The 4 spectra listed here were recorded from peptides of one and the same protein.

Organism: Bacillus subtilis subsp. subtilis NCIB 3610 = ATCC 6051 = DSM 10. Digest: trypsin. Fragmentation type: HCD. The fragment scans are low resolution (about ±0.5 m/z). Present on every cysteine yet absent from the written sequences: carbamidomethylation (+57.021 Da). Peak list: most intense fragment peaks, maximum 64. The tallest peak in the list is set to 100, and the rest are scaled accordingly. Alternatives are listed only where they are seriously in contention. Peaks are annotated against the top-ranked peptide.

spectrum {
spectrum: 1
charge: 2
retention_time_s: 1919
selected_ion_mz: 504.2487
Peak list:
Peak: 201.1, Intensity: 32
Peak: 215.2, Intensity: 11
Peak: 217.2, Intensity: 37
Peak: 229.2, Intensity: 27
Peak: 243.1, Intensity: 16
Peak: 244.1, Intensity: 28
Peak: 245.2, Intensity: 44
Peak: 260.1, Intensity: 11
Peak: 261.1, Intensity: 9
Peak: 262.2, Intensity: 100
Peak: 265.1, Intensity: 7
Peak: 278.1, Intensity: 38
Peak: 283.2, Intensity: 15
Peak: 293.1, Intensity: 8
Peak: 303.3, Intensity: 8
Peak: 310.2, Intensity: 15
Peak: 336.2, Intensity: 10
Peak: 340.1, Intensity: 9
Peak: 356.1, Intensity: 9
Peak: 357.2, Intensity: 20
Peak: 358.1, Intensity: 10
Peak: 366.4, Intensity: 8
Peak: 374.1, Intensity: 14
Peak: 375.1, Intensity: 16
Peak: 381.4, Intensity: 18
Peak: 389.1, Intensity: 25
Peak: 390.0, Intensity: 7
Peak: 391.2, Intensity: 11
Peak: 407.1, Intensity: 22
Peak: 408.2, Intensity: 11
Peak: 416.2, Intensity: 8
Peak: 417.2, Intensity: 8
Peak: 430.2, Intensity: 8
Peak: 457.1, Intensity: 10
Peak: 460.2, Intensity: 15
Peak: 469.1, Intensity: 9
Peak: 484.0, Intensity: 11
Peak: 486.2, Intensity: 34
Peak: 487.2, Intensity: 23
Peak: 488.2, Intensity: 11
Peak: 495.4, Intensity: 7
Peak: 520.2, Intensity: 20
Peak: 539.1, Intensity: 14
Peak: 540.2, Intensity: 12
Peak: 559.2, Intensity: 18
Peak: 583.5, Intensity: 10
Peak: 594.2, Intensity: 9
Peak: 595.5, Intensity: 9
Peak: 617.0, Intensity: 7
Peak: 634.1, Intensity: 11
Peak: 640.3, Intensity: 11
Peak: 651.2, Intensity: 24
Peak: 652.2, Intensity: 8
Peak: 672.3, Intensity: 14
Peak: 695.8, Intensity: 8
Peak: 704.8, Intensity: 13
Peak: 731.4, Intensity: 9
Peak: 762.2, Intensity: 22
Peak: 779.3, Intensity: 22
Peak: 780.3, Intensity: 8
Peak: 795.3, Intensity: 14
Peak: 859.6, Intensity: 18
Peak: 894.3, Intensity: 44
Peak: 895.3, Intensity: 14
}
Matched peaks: 278.1 = y2 +MK; 407.1 = y3 +E; 520.2 = y4 +I; 651.2 = y5 +M; 779.3 = y6 +Q; 894.3 = y7 +D; 229.2 = b2 +LD; 357.2 = b3 +Q; 389.1 = y3-H2O; 762.2 = y6-NH3; 340.1 = b3-NH3; 201.1 = a2; 495.4 = p-H2O++; 652.2 = y5 iso1; 780.3 = y6 iso1; 895.3 = y7 iso1
Match: LDQMIEMK (almost certain, 99%)

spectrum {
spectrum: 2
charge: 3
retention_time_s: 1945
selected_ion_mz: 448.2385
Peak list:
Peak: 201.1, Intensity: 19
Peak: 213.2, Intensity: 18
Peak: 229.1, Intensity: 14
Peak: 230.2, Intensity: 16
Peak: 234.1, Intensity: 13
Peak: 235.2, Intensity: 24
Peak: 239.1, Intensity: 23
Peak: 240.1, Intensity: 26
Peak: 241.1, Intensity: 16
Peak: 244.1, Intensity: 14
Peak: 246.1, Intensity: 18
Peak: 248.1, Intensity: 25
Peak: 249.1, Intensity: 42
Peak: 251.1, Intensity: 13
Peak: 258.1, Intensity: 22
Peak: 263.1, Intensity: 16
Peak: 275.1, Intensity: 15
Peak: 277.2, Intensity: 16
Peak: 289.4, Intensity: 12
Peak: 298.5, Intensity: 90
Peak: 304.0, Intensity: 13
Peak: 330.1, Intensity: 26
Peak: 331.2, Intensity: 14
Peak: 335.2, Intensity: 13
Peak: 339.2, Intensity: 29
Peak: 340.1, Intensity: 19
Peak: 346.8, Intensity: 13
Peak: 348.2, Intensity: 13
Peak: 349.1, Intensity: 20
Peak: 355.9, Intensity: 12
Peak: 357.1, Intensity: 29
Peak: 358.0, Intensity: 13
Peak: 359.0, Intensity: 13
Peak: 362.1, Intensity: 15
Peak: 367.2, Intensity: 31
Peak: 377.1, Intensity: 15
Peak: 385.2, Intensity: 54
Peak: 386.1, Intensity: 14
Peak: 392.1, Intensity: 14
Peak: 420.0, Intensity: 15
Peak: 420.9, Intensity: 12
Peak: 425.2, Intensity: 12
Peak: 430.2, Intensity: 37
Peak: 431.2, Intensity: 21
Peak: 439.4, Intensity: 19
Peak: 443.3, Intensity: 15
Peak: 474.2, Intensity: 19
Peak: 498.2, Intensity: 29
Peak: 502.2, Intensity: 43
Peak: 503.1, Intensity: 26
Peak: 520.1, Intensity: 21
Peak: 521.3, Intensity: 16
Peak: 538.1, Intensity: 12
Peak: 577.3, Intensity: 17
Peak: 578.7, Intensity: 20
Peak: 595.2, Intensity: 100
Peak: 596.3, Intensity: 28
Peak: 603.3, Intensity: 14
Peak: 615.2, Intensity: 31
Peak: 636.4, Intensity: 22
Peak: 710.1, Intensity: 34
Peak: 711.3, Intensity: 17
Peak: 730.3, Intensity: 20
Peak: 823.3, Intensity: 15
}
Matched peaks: 248.1 = y2 +TK; 385.2 = y3 +H; 498.2 = y4 +I; 595.2 = y5 +P; 298.5 = y5++; 823.3 = y7 +LD; 258.1 = b2 +QE; 357.1 = b3 +V; 520.1 = b4 +Y; 367.2 = y3-H2O; 502.2 = b4-H2O; 615.2 = b5-H2O; 386.1 = y3 iso1; 596.3 = y5 iso1
Match: QEVYLDPIHTK (almost certain, 99%)

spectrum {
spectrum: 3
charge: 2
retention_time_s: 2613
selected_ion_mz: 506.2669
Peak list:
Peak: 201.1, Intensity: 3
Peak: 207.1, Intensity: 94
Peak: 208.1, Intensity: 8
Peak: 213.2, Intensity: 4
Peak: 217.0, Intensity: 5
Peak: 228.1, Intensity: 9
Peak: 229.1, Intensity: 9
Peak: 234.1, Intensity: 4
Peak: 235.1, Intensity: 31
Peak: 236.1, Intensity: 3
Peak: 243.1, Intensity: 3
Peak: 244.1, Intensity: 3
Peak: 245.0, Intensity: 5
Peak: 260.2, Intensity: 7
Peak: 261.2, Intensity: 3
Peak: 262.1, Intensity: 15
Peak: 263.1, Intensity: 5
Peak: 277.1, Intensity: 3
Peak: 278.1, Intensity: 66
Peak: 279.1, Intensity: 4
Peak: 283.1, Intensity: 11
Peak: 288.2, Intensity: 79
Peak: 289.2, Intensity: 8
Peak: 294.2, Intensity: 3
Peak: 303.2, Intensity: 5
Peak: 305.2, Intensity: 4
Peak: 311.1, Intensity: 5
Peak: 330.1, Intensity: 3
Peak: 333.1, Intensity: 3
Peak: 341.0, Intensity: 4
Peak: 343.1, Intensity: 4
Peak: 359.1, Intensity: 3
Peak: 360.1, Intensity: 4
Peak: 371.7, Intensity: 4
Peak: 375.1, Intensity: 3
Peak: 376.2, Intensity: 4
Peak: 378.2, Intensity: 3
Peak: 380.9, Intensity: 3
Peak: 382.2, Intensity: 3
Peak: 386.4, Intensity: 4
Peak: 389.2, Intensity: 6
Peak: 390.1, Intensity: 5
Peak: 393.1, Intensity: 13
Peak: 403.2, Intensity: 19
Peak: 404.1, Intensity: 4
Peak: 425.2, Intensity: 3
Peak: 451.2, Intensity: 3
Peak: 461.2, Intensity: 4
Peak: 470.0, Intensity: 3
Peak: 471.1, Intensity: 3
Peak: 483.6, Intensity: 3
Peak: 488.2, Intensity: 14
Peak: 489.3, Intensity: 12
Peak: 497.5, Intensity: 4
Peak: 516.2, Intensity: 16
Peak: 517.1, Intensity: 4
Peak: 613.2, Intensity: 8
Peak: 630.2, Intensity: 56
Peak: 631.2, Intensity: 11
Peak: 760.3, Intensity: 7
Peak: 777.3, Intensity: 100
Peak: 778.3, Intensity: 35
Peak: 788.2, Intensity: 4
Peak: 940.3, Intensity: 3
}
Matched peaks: 288.2 = y2 +LR; 403.2 = y3 +D; 516.2 = y4 +I; 630.2 = y5 +N; 777.3 = y6 +F; 235.1 = b2 +AY; 382.2 = b3 +F; 760.3 = y6-NH3; 217.0 = b2-H2O; 207.1 = a2; 404.1 = y3 iso1; 517.1 = y4 iso1; 631.2 = y5 iso1; 778.3 = y6 iso1
Match: AYFNIDLR (almost certain, 99%)

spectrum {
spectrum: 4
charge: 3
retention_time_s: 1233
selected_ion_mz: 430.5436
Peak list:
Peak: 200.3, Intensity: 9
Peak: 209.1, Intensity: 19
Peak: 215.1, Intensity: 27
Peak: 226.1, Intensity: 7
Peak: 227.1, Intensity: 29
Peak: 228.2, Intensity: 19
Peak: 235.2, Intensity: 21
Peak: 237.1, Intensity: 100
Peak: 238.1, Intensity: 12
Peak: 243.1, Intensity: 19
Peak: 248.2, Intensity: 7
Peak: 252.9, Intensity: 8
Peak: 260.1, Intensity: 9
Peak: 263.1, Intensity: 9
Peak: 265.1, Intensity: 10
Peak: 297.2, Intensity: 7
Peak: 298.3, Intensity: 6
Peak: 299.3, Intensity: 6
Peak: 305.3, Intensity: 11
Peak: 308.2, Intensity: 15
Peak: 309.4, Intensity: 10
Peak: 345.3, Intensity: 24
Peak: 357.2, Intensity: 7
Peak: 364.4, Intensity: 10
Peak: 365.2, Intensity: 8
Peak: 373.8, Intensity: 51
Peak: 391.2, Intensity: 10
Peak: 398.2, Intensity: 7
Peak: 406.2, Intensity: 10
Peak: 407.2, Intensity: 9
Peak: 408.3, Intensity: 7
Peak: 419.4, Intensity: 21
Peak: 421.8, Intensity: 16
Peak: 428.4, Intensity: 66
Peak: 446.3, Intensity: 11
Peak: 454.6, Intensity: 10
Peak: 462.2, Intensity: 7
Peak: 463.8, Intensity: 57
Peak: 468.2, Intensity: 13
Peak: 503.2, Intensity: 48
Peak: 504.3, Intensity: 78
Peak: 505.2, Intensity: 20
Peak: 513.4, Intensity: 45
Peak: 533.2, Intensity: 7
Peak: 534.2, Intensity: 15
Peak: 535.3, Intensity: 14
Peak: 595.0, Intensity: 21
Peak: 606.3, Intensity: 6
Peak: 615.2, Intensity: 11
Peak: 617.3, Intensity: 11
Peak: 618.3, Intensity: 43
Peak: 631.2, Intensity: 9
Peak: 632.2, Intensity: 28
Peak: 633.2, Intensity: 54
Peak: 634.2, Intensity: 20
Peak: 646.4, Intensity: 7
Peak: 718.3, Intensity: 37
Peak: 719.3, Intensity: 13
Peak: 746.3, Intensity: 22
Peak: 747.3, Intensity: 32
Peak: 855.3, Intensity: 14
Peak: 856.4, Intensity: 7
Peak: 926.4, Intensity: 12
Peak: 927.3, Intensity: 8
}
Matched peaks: 248.2 = y2 +TK; 305.3 = y3 +G; 468.2 = y4 +Y; 631.2 = y5 +Y; 718.3 = y6 +S; 855.3 = y7 +H; 428.4 = y7++; 926.4 = y8 +A; 463.8 = y8++; 513.4 = y9++ +V; 595.0 = y10++ +Y; 265.1 = b2 +TY; 364.4 = b3 +V; 237.1 = a2; 719.3 = y6 iso1; 856.4 = y7 iso1; 927.3 = y8 iso1
Match: TYVAHSYYGTK (almost certain, 99%)

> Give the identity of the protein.
tRNA nuclease WapA (wapA, Q07833).